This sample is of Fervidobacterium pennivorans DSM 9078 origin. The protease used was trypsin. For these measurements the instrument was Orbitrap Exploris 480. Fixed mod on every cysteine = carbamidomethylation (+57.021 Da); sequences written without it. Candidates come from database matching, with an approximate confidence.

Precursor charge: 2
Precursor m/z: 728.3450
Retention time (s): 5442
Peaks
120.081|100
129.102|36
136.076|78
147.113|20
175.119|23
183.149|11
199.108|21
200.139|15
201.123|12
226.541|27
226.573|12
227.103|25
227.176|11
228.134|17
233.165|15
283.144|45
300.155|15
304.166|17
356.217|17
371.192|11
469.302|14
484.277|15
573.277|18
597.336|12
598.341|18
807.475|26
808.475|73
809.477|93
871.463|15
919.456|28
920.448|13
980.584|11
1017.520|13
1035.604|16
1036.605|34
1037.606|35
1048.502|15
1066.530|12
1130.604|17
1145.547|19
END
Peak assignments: 147.113: y1 +K, 919.456: y7, 1048.502: y8 +E, 1145.547: y9 +P, 573.277: y9^2, 129.102: y1-H2O, 283.144: a2, 120.081: imm(F), 136.076: imm(Y)
Interpretation: YFPEYADYLFK, probability 90%
Modifications: none; Matched intensity: 35%; From protein: Iron only hydrogenase large subunit (Ferpe_0857, H9UBS8); Location: 158-168; Neutral mass: 1454.675 Da